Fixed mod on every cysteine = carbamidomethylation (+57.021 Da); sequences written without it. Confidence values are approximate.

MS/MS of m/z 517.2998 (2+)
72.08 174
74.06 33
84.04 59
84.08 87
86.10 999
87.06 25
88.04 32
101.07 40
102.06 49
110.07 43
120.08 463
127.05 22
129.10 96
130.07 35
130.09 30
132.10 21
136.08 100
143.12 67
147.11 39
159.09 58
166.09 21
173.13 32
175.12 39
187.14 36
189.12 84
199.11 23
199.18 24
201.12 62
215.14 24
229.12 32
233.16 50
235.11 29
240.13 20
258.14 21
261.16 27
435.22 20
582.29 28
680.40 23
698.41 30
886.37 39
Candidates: unknown
Observed mass: 1032.585 Da

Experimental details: Origin (species): Mus musculus. Sample conditions: strain: NOD; material: pancreatic islets. The peptides result from digestion with trypsin. Analysis was carried out on timsTOF. Fragment peaks have been charge-reduced to 1+ wherever their charge could be determined.